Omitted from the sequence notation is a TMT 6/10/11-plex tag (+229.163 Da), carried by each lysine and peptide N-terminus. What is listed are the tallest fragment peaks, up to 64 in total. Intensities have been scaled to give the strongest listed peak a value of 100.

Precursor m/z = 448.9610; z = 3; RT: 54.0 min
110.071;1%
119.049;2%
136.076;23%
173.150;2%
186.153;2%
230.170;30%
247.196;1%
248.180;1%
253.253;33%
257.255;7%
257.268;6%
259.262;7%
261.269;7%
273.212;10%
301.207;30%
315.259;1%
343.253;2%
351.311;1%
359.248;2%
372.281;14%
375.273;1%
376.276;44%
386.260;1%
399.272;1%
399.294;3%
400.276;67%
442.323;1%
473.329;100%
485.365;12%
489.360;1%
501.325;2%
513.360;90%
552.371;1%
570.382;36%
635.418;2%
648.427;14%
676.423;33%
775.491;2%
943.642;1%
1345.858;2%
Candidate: AVLYVPPK [confident]
Modified residues: only the fixed ones; Elemental formula: C60[13C]8H111N11[15N]2O14; Calculated mass: 1343.8583 Da; Share of listed intensity explained: 85%; Backbone bonds with an ion: 7 of 7; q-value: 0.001; Source protein: Endoplasmin homolog (KIW84_060072, A0A9D4VYL1); Location: 395-402; Taxon: Pisum sativum
What each peak is: Imm-Y 136.076, intact tag 230.170, a1+ 273.212, b1+ 301.207, y1-NH3+ 359.248, a2+ 372.281, y1+ 376.276, b2+ 400.276, y2+ 473.329, a3+ 485.365, b3+ 513.360, y3-H2O+ 552.371, y3+ 570.382, a4+ 648.427, b4+ 676.423, b5+ 775.491

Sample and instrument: The sample originates from Lathyrus oleraceus subsp. oleraceus. Conditions of this sample: material: seed protein isolate. The protease here was trypsin. Run on Q Exactive.